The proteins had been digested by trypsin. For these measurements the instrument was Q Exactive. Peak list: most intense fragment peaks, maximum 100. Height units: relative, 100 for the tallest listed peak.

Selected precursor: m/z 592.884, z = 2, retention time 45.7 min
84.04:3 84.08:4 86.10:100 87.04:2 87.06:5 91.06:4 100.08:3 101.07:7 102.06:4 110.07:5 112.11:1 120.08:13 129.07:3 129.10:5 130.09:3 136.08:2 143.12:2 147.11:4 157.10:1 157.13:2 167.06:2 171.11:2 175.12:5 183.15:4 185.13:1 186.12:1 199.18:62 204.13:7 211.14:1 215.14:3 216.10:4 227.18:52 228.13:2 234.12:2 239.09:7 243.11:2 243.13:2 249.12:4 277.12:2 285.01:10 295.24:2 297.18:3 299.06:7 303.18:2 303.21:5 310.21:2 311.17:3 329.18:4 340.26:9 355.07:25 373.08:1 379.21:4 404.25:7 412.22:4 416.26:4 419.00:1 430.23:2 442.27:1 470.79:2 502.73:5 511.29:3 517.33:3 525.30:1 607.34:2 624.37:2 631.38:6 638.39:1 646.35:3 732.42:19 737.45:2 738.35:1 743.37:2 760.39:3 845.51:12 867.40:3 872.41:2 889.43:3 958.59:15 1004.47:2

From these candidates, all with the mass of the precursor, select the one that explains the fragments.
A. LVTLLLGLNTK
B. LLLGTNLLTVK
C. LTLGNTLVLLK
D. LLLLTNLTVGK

It's D: LLLLTNLTVGK. Series b and y, matched ions: 1 for A, 5 for B, 2 for C and 11 for D.

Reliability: high, 99%
Fragment matches:
mz,ion
84.08,immonium K-NH3
86.10,immonium L/I
87.06,immonium N
129.10,y1-H2O
130.09,y1-NH3
147.11,y1
157.10,int(VG)
186.12,y2-H2O
199.18,a2
204.13,y2
215.14,int(LT)
216.10,int(TN)
227.18,b2
228.13,int(NL)
303.21,y3
311.17,int(LTN-H2O)
329.18,int(LTN)
340.26,b3
404.25,y4
430.23,int(TNLT)
442.27,int(LLTN)
470.79,y9-H2O^2
517.33,y5
631.38,y6
732.42,y7
845.51,y8
958.59,y9